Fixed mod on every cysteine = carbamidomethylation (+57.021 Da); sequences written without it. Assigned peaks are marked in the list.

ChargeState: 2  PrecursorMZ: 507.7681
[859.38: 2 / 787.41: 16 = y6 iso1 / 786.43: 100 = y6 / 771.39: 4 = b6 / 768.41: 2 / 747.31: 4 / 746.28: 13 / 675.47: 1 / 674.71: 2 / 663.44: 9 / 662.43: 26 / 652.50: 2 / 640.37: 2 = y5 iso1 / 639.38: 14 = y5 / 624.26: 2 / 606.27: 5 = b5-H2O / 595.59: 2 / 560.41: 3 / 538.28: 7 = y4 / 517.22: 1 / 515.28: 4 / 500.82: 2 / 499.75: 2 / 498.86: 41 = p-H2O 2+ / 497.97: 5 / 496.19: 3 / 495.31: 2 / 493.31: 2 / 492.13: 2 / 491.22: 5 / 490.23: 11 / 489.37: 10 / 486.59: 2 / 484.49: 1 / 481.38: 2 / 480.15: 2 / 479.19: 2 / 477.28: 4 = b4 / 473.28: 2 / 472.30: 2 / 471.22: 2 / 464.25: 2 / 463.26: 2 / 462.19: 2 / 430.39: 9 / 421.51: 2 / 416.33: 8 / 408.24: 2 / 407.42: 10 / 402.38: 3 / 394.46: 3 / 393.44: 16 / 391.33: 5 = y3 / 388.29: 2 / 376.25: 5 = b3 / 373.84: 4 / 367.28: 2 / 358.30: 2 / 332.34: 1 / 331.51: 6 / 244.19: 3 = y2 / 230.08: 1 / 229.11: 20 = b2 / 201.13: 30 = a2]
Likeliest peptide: DIFTFFPK
Confidence in the match: 0.99
Calculated monoisotopic mass: 1013.5222 Da
Precursor error: -0.6 ppm
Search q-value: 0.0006

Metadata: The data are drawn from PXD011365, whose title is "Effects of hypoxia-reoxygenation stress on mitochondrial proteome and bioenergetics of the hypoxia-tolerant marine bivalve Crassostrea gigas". Biological source: Magallana gigas. The enzyme used for digestion was trypsin. The fragmentation method was CID. MS2 resolution: low (0.5 m/z tolerance).